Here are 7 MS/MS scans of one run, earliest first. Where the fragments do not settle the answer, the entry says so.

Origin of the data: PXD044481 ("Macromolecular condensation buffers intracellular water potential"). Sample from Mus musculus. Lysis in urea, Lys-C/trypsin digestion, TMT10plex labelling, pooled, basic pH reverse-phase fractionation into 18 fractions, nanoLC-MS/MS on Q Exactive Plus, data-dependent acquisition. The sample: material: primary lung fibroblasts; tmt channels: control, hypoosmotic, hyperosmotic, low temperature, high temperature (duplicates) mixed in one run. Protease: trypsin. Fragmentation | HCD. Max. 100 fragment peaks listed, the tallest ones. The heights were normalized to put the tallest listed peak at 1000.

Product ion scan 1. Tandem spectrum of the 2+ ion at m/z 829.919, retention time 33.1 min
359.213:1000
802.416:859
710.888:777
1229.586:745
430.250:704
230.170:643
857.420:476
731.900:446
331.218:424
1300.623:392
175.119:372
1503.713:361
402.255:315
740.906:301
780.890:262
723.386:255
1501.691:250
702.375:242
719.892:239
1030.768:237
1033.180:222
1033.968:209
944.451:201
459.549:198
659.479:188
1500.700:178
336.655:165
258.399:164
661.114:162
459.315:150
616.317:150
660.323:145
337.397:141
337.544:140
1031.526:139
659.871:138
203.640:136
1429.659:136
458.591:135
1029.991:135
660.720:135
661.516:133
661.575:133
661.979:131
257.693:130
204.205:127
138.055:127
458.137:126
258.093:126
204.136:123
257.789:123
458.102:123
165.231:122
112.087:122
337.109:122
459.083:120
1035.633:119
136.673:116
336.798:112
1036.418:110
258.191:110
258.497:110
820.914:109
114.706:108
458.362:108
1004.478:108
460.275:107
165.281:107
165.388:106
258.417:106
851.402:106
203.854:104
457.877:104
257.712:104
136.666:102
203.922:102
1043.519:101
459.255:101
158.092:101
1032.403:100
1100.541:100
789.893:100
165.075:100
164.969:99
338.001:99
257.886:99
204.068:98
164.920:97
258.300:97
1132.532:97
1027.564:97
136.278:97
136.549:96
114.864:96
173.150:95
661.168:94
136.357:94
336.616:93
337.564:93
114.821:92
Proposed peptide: [TMT6plex]-EAPQSDSVGQQAGR, probability 99%
Calculated monoisotopic mass: 1657.8223 Da; Order taken from the database: S5-D6, Q10-G13
Assigned peaks:
| m/z | ion |
|---|---|
| 175.119 | y1 |
| 616.317 | y6 |
| 802.416 | y8 |
| 1004.478 | y10 |
| 1132.532 | y11 |
| 1229.586 | y12 |
| 1300.623 | y13 |
| 359.213 | b1 |
| 430.250 | b2 |
| 857.420 | b6 |
| 944.451 | b7 |
| 1043.519 | b8 |
| 1100.541 | b9 |
| 158.092 | y1-NH3 |
| 331.218 | a1 |
| 402.255 | a2 |
| 820.914 | prec-H2O^2 |
| 112.087 | imm. R-NH3 |
| 230.170 | cleaved tag |

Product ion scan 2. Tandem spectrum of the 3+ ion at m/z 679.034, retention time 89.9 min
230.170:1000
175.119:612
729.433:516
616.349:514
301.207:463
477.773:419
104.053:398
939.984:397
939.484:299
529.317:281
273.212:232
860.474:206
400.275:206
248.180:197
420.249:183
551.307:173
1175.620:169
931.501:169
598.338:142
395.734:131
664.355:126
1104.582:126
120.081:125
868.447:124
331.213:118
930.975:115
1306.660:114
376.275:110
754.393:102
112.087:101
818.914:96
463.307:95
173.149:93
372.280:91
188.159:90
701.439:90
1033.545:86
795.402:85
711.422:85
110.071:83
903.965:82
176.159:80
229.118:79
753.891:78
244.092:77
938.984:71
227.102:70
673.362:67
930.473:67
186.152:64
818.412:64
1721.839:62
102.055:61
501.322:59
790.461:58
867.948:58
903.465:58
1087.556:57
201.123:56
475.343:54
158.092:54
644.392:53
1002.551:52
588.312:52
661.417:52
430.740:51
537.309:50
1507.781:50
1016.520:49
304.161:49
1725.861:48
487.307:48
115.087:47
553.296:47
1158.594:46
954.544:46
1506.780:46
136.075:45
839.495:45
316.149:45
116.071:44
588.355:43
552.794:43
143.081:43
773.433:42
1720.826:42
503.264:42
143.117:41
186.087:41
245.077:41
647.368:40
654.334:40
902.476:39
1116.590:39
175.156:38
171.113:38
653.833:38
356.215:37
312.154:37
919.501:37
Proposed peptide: [TMT6plex]-AVESLMAANEEK[TMT6plex]ER, probability 99%
Calculated monoisotopic mass: 2034.0821 Da; Order taken from the database: none
Assigned peaks:
| m/z | ion |
|---|---|
| 175.119 | y1 |
| 304.161 | y2 |
| 661.417 | y3 |
| 331.213 | y3^2 |
| 790.461 | y4 |
| 395.734 | y4^2 |
| 919.501 | y5 |
| 1033.545 | y6 |
| 1104.582 | y7 |
| 552.794 | y7^2 |
| 1175.620 | y8 |
| 588.312 | y8^2 |
| 1306.660 | y9 |
| 653.833 | y9^2 |
| 1506.780 | y11 |
| 753.891 | y11^2 |
| 818.412 | y12^2 |
| 867.948 | y13^2 |
| 301.207 | b1 |
| 400.275 | b2 |
| 529.317 | b3 |
| 616.349 | b4 |
| 729.433 | b5 |
| 860.474 | b6 |
| 1002.551 | b8 |
| 1116.590 | b9 |
| 158.092 | y1-NH3 |
| 644.392 | y3-NH3 |
| 773.433 | y4-NH3 |
| 902.476 | y5-NH3 |
| 1016.520 | y6-NH3 |
| 1087.556 | y7-NH3 |
| 1158.594 | y8-NH3 |
| 598.338 | b4-H2O |
| 711.422 | b5-H2O |
| 273.212 | a1 |
| 372.280 | a2 |
| 501.322 | a3 |
| 588.355 | a4 |
| 701.439 | a5 |
| 673.362 | prec-NH3^3 |
| 115.087 | internal-AA-CO |
| 143.081 | internal-AA |
| 186.087 | internal-AN |
| 201.123 | internal-SL |
| 229.118 | internal-VE |
| 244.092 | internal-NE |
| 316.149 | internal-VES |
| 487.307 | internal-EK[TMT6plex] |
| 102.055 | imm. E |
| 104.053 | imm. M |
| 112.087 | imm. R-NH3 |
| 230.170 | cleaved tag |
| 553.296 | y7^2 M+1 |
| 654.334 | y9^2 M+1 |
| 754.393 | y11^2 M+1 |
| 818.914 | y12^2 M+1 |
| 1507.781 | y11 M+1 |

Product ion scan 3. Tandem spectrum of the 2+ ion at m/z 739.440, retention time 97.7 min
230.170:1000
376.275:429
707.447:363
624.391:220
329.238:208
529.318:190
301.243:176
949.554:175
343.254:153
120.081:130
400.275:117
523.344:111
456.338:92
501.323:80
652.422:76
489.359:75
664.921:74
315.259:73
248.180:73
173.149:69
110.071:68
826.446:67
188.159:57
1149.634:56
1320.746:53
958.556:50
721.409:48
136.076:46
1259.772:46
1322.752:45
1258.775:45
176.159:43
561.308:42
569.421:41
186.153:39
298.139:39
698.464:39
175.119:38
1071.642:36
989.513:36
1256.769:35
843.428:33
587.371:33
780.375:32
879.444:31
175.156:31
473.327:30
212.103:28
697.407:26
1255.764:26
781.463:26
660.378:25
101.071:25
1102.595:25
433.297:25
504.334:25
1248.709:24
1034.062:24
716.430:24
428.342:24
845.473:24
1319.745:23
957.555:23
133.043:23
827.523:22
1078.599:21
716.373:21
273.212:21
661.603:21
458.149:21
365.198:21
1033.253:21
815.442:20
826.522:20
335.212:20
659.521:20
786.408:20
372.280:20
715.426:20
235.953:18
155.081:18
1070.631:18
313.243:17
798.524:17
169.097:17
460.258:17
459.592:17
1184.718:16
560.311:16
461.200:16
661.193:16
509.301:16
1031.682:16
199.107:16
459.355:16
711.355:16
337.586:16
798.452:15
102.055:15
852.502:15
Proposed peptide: [TMT6plex]-VAEPAEYLK[TMT6plex], probability 99%
Calculated monoisotopic mass: 1476.8594 Da; Order taken from the database: none
Assigned peaks:
| m/z | ion |
|---|---|
| 376.275 | y1 |
| 489.359 | y2 |
| 652.422 | y3 |
| 781.463 | y4 |
| 852.502 | y5 |
| 949.554 | y6 |
| 1078.599 | y7 |
| 1149.634 | y8 |
| 329.238 | b1 |
| 400.275 | b2 |
| 529.318 | b3 |
| 697.407 | b5 |
| 826.446 | b6 |
| 989.513 | b7 |
| 1102.595 | b8 |
| 301.243 | a1 |
| 372.280 | a2 |
| 501.323 | a3 |
| 798.452 | a6 |
| 298.139 | internal-AEP |
| 461.200 | internal-PAEY |
| 102.055 | imm. E |
| 136.076 | imm. Y |
| 230.170 | cleaved tag |

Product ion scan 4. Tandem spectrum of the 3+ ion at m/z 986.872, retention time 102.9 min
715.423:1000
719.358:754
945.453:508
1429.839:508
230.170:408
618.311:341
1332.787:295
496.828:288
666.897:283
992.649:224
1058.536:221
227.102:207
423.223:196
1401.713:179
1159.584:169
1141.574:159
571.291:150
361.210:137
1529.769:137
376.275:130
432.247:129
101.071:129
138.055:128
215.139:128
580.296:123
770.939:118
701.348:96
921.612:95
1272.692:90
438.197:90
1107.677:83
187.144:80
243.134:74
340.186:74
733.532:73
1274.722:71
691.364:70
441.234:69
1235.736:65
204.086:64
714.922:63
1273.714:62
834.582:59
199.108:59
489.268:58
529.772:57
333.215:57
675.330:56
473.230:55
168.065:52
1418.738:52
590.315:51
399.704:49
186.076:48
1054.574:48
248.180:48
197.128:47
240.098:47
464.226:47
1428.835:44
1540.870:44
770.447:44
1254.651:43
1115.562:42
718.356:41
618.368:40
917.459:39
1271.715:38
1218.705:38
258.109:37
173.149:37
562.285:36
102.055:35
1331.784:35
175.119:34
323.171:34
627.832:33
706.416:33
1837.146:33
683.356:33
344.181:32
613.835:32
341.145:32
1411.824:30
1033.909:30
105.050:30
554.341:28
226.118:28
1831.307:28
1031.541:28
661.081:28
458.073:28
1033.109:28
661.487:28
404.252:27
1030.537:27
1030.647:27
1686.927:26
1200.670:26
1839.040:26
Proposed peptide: [TMT6plex]-MAGETPELTLEQPPQDASTK[TMT6plex]K[TMT6plex], probability 99%
Calculated monoisotopic mass: 2957.5988 Da; Order taken from the database: P6-E7
Assigned peaks:
| m/z | ion |
|---|---|
| 376.275 | y1 |
| 733.532 | y2 |
| 834.582 | y3 |
| 921.612 | y4 |
| 992.649 | y5 |
| 496.828 | y5^2 |
| 1107.677 | y6 |
| 554.341 | y6^2 |
| 1235.736 | y7 |
| 618.368 | y7^2 |
| 1332.787 | y8 |
| 666.897 | y8^2 |
| 1429.839 | y9 |
| 715.423 | y9^2 |
| 1686.927 | y11 |
| 361.210 | b1 |
| 432.247 | b2 |
| 489.268 | b3 |
| 618.311 | b4 |
| 719.358 | b5 |
| 945.453 | b7 |
| 1058.536 | b8 |
| 1159.584 | b9 |
| 1401.713 | b11 |
| 1529.769 | b12 |
| 1218.705 | y7-NH3 |
| 1411.824 | y9-H2O |
| 706.416 | y9-H2O^2 |
| 1540.870 | y10-NH3 |
| 770.447 | y10-H2O^2 |
| 770.939 | y10-NH3^2 |
| 701.348 | b5-H2O |
| 1141.574 | b9-H2O |
| 1254.651 | b10-H2O |
| 333.215 | a1 |
| 404.252 | a2 |
| 590.315 | a4 |
| 691.364 | a5 |
| 917.459 | a7 |
| 1030.537 | a8 |
| 187.144 | internal-LT-CO |
| 197.128 | internal-LT-H2O |
| 199.108 | internal-TP |
| 215.139 | internal-LT |
| 226.118 | internal-QP |
| 227.102 | internal-PE |
| 240.098 | internal-EQ-H2O |
| 243.134 | internal-EL |
| 258.109 | internal-EQ |
| 323.171 | internal-QPP |
| 340.186 | internal-PEL |
| 341.145 | internal-PQD |
| 344.181 | internal-ELT |
| 438.197 | internal-PPQD |
| 441.234 | internal-TPEL |
| 683.356 | internal-PELTLE |
| 101.071 | imm. Q |
| 102.055 | imm. E |
| 230.170 | cleaved tag |
| 1031.541 | a8 M+1 |

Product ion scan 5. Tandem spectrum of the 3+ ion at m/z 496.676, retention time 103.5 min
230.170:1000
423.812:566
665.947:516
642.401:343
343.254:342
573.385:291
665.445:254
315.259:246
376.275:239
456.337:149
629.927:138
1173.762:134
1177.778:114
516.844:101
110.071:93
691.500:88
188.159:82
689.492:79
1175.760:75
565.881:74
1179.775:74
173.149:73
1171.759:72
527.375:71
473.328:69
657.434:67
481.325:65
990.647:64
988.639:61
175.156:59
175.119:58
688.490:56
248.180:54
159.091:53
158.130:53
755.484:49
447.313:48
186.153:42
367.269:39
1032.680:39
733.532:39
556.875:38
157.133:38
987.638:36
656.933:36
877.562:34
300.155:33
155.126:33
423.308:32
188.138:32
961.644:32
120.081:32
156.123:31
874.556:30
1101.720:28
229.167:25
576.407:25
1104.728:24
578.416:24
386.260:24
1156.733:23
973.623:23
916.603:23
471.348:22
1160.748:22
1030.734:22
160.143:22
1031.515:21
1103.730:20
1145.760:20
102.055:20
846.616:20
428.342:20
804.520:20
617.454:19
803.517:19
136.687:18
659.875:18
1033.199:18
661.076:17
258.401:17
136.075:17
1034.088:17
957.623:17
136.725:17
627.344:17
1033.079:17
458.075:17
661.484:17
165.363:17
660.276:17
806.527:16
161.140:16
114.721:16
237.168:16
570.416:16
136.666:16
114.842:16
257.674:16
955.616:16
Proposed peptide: [TMT6plex]-IIADIK[TMT6plex]K[TMT6plex], probability 99%
Calculated monoisotopic mass: 1487.0055 Da; Order taken from the database: none
Assigned peaks:
| m/z | ion |
|---|---|
| 376.275 | y1 |
| 733.532 | y2 |
| 367.269 | y2^2 |
| 846.616 | y3 |
| 423.812 | y3^2 |
| 961.644 | y4 |
| 481.325 | y4^2 |
| 1032.680 | y5 |
| 516.844 | y5^2 |
| 1145.760 | y6 |
| 573.385 | y6^2 |
| 343.254 | b1 |
| 456.337 | b2 |
| 527.375 | b3 |
| 642.401 | b4 |
| 755.484 | b5 |
| 556.875 | b6^2 |
| 315.259 | a1 |
| 428.342 | a2 |
| 300.155 | internal-IAD |
| 230.170 | cleaved tag |

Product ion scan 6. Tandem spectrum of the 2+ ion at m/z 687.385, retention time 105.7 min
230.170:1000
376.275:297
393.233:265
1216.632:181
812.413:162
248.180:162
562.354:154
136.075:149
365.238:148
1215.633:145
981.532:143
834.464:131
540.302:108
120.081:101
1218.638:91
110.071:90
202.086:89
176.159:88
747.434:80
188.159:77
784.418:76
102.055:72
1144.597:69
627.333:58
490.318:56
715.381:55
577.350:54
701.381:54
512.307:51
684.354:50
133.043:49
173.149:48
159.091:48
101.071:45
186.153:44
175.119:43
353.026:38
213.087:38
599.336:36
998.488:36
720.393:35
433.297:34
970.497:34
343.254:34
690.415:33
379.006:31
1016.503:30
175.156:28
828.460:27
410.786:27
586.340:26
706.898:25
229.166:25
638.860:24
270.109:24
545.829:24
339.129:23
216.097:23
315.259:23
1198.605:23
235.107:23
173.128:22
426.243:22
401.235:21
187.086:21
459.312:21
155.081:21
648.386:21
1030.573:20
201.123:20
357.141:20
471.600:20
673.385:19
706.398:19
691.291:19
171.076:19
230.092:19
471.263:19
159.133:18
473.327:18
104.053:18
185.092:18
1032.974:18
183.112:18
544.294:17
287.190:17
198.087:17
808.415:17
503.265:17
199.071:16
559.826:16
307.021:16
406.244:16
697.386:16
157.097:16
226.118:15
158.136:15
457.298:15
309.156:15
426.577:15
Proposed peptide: [TMT6plex]-YFSELEK[TMT6plex], probability 75%; else anything else, probability 25%
Assigned peaks:
| m/z | ion |
|---|---|
| 376.275 | y1 |
| 747.434 | y4 |
| 834.464 | y5 |
| 981.532 | y6 |
| 393.233 | b1 |
| 540.302 | b2 |
| 627.333 | b3 |
| 998.488 | b6 |
| 365.238 | a1 |
| 512.307 | a2 |
| 599.336 | a3 |
| 970.497 | a6 |
| 102.055 | imm. E |
| 120.081 | imm. F |
| 136.075 | imm. Y |
| 230.170 | cleaved tag |

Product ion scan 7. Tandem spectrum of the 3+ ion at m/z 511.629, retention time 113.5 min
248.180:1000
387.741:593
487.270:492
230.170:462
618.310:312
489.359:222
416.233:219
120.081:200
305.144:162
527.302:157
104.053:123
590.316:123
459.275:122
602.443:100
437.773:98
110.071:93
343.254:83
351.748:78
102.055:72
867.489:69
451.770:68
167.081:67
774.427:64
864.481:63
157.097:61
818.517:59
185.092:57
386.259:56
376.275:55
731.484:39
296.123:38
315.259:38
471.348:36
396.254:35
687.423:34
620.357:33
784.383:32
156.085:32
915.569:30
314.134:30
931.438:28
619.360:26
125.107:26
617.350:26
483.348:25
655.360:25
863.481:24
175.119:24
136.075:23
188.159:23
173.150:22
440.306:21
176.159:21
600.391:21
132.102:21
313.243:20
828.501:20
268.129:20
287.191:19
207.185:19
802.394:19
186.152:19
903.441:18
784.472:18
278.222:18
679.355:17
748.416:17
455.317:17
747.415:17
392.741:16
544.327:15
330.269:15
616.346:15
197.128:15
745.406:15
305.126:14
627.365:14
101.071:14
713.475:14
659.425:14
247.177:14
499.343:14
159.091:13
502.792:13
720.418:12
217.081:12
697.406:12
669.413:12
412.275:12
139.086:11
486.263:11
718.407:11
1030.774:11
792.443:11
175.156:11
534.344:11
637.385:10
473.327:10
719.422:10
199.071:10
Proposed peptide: [TMT6plex]-GEAMPSELK[TMT6plex]L, probability 99%
Calculated monoisotopic mass: 1531.8686 Da; Order taken from the database: none
Assigned peaks:
| m/z | ion |
|---|---|
| 132.102 | y1 |
| 489.359 | y2 |
| 602.443 | y3 |
| 731.484 | y4 |
| 818.517 | y5 |
| 915.569 | y6 |
| 287.191 | b1 |
| 416.233 | b2 |
| 487.270 | b3 |
| 618.310 | b4 |
| 802.394 | b6 |
| 931.438 | b7 |
| 471.348 | y2-H2O |
| 713.475 | y4-H2O |
| 784.383 | b6-H2O |
| 459.275 | a3 |
| 590.316 | a4 |
| 903.441 | a7 |
| 296.123 | internal-PSE-H2O |
| 314.134 | internal-PSE |
| 600.391 | internal-ELK[TMT6plex] |
| 687.423 | internal-SELK[TMT6plex] |
| 784.472 | internal-PSELK[TMT6plex] |
| 102.055 | imm. E |
| 104.053 | imm. M |
| 230.170 | cleaved tag |